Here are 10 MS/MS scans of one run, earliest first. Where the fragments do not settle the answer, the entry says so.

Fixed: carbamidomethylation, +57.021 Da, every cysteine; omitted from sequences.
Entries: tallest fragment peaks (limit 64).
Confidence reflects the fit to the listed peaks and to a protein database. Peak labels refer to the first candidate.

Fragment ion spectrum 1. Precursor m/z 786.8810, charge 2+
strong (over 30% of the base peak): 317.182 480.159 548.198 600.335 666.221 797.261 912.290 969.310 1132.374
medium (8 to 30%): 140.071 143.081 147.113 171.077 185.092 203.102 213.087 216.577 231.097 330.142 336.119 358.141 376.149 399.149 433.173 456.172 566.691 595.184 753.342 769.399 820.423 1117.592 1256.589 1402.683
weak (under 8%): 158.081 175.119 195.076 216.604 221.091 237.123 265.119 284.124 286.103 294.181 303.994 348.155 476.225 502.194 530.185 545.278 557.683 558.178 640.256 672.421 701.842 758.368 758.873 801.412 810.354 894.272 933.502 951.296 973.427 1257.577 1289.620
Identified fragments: a2+ (143.081); y1+ (147.113); b2+ (171.077); b3+ (284.124); int(P[Oxidation]GD) (286.103); y3+ (317.182); int(P[Oxidation]P[Oxidation]GD) (399.149); b5+ (456.172); y6+ (600.335); b7+ (640.256); y14++ (701.842); b8+ (753.342); y15++ (758.368); y15++ 13C (758.873); b9+ (810.354); y8+ (820.423); y9+ (933.502); b10+ (973.427); y11+ (1117.592); b13+ (1256.589); y14+ (1402.683)
What it could be:
- GP[Oxidation]P[Oxidation]GDP[Oxidation]AIGYP[Oxidation]GLP[Oxidation]GK, probability 75%

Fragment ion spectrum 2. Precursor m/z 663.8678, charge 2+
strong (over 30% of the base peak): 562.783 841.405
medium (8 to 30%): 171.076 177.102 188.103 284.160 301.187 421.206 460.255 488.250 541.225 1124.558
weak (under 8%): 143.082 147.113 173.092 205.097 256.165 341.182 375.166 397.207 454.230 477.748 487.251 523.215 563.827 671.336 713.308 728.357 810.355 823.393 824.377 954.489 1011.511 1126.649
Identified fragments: y1+ (147.113); a2+ (173.092); y10++ (563.827); y10+ (1126.649)
What it could be:
- AEPAVQQTLLEK, probability 30%

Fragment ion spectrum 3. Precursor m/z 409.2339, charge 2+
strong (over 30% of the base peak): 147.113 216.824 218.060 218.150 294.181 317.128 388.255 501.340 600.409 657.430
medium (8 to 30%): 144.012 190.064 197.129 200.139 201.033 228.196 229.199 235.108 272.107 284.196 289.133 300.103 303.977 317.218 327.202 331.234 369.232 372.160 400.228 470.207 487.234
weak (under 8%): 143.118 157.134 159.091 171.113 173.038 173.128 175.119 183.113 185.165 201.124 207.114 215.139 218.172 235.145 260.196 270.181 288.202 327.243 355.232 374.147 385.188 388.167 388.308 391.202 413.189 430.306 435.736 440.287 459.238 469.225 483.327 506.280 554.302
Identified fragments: int(IG-CO) (143.118); y1+ (147.113); int(IG) (171.113); a2+ (190.064); y2-H2O+ (200.139); y2-NH3+ (201.124); b2+ (218.060); y2+ (218.150); int(GVI) (270.181); int(IGI) (284.196); a3+ (289.133); b3+ (317.128); int(GVIG) (327.202); y3+ (331.234); int(IGIA) (355.232); y4+ (388.255); parent-H2O++ (400.228); a5+ (459.238); b5-H2O+ (469.225); b5+ (487.234); y5+ (501.340); y6+ (600.409); y7+ (657.430)
What it could be:
- CGVIGIAK, probability 99%
Calculated mass: 816.4528 Da; Bond coverage: 7 of 7; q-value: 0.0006; Order not fixed by the main ion series: none

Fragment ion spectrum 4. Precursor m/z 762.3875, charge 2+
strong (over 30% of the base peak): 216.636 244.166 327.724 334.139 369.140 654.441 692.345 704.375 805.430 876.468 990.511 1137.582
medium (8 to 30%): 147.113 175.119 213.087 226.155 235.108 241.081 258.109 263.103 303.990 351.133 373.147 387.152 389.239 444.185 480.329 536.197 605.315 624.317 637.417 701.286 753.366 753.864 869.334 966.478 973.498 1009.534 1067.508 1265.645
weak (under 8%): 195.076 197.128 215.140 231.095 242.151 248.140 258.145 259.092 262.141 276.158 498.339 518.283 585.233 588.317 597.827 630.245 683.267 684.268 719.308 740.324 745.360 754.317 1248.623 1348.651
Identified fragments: y1+ (175.119); a2+ (235.108); int(GEA) (258.109); b2+ (263.103); b3+ (334.139); int(PLIR) (480.329); y5-NH3+ (637.417); y5+ (654.441); b6+ (683.267); b6+ 13C (684.268); y12++ (704.375); parent-NH3++ (753.366); parent-NH3++ 13C (753.864); b8+ (869.334); y9-NH3+ (1009.534); b12+ (1348.651)
What it could be:
- DFAYGEADPLIRR via the M+1 peak, probability 99%
Calculated mass: 1521.7576 Da; Bond coverage: 6 of 12; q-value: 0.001; Order not fixed by the main ion series: Y4-E6, A7-D8, P9-R12

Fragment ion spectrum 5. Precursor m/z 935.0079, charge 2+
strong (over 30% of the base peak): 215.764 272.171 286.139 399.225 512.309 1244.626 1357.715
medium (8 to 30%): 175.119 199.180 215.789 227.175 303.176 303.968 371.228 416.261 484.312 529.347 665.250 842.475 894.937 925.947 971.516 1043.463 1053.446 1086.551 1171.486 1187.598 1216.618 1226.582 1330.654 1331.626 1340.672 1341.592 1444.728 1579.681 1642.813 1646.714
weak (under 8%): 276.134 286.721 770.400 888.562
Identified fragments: y1+ (175.119); a2+ (199.180); b2+ (227.175); int(IDG) (286.139); y2+ (303.176); a4+ (371.228); b4+ (399.225); y3+ (416.261); a5+ (484.312); b5+ (512.309); y4+ (529.347); y7+ (842.475); y8+ (971.516); y9+ (1086.551); y10+ (1187.598); y11+ (1244.626); b13+ (1340.672); y12+ (1357.715); y15+ (1642.813)
What it could be:
- IIDGILGTDEGQQILQR, probability 99%
Calculated mass: 1868.0003 Da; Bond coverage: 12 of 16; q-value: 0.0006; Order not fixed by the main ion series: D3-G4, G11-Q13

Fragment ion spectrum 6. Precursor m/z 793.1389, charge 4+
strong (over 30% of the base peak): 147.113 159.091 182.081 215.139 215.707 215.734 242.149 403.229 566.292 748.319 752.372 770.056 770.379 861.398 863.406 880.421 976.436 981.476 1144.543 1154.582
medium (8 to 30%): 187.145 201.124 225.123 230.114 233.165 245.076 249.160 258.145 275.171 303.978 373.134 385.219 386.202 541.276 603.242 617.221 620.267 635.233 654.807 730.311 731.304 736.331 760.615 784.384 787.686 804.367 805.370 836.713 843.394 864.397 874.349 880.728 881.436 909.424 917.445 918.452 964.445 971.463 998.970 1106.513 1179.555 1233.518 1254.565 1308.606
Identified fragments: y1+ (147.113); imm. W (159.091); b2-NH3+ (225.123); b2+ (242.149); y18+++ (770.056); b8-H2O+ (843.394); b8+ (861.398); y15++ (998.970); y18++ (1154.582)
What it could be:
- IQGGYENVPTIDIHMNQINFEREWHK via the M+1 peak, probability 60%

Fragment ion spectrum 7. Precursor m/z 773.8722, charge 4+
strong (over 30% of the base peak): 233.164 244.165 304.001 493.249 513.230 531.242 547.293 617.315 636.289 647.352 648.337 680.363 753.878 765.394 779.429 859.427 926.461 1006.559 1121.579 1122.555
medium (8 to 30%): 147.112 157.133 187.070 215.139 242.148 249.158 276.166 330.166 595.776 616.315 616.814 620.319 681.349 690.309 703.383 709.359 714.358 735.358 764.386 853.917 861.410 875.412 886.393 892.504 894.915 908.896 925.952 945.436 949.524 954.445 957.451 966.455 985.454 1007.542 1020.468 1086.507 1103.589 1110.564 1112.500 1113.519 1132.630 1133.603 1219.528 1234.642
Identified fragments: y5+ (647.352); b6+ (714.358); y12++ (753.878); y7+ (859.427); y16++ (925.952); b8+ (926.461); b9-NH3+ (966.455); b10+ (1112.500)
What it could be:
- VKLEEDPDGEEGSSIPWNHLPDPEVFR via the M+1 peak, probability 90%
Calculated mass: 3090.4571 Da; Bond coverage: 7 of 26; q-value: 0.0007; Order not fixed by the main ion series: V1-D6, P7-D8, G9-E10, G12-I15, P16-L20, P21-D22, P23-R27

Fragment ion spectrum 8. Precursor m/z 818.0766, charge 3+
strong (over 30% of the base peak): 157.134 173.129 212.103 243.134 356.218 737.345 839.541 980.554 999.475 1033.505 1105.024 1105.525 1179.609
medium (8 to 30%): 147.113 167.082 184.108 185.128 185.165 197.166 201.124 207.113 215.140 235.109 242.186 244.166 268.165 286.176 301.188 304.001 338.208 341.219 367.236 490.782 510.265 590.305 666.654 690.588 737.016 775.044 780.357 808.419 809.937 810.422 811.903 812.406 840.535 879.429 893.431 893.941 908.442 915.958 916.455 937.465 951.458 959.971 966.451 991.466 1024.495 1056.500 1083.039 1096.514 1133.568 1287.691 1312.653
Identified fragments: b2+ (242.186); y8++ (490.782); y4+ (510.265); y18+++ (737.016); y18+++ 13C (737.345); b7-H2O+ (810.422); y13++ (811.903); y13++ 13C (812.406); y14++ (893.431); y8+ (980.554); y16++ (999.475); y17++ (1056.500); y18-NH3++ (1096.514); y18++ (1105.024); y18++ 13C (1105.525)
What it could be:
- KIPNPDYFEDNHPFLLTSFR via the M+2 peak, probability 90%
Calculated mass: 2449.2066 Da; Bond coverage: 7 of 19; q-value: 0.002; Order not fixed by the main ion series: K1-I2, P5-D6, F8-H12, P13-L16, T17-R20

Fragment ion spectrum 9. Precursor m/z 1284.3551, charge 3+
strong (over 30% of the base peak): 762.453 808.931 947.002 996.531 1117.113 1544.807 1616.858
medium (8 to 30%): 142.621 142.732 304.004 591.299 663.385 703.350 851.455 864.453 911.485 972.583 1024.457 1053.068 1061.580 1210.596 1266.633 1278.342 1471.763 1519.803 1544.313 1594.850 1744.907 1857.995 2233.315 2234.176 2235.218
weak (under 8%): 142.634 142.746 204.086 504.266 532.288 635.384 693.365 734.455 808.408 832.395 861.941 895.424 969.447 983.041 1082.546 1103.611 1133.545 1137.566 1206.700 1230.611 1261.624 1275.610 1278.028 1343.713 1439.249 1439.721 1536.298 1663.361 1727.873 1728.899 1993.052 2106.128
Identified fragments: y4+ (532.288); a6+ (635.384); b6+ (663.385); y6+ (703.350); a7+ (734.455); b7+ (762.453); y14++ (808.931); y7+ (832.395); b16++ (861.941); y15-NH3++ (864.453); b17++ (911.485); b18++ (947.002); y8+ (969.447); b9+ (972.583); b19++ (996.531); b20++ (1053.068); y9+ (1082.546); b21++ (1117.113); b11+ (1206.700); y10+ (1210.596); parent-NH3+++ (1278.028); y26++ (1439.249); y13+ (1519.803); y28++ (1544.313); y28++ 13C (1544.807); y14+ (1616.858); y15-NH3+ (1727.873); y15+ (1744.907); y16+ (1857.995)
What it could be:
- VLLEAHVPLPHGTDNEVAVLQPPLVQLHEGNPYPR via the M+2 peak, probability 99%
Calculated mass: 3848.0373 Da; Bond coverage: 17 of 34; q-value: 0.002; Order not fixed by the main ion series: V1-H6, P8-L9, P10-H11, G12-E16, P23-V25, G30-N31, P32-R35

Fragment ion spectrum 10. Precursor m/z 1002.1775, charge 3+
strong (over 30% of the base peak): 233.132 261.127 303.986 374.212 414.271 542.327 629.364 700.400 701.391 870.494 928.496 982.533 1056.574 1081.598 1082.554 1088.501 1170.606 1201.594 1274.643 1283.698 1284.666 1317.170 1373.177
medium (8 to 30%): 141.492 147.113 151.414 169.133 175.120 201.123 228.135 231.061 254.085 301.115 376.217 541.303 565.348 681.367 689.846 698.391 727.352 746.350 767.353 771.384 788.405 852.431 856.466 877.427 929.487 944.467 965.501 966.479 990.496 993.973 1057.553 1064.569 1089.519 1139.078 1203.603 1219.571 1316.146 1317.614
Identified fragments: y1+ (147.113); int(NGE) (301.115); y5+ (542.327); y6+ (629.364); b6-NH3+ (681.367); b6+ (698.391); y7+ (700.400); b8-NH3+ (852.431); y9+ (870.494); b9-NH3+ (965.501); b9+ (982.533); y11+ (1056.574); b10-NH3+ (1064.569); b10+ (1081.598); y12+ (1170.606); y24-H2O++ (1201.594); y25++ (1274.643); y13+ (1283.698); y27-H2O++ (1373.177)
What it could be:
- QLSQQLNGLVSESSSYINGEGLASPANIK, probability 90%
Calculated mass: 3003.5149 Da; Bond coverage: 12 of 28; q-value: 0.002; Order not fixed by the main ion series: Q1-Q4, Q5-L6, N7-L9, S11-Y16, G19-E20, G21-L22, P25-I28

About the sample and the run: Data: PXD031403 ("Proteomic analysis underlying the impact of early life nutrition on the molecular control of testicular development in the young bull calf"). The biological material was derived from Bos taurus. Sample details: material: testes parenchyma. Protein cleavage by trypsin. Fragmentation by HCD; spectra measured on Q Exactive.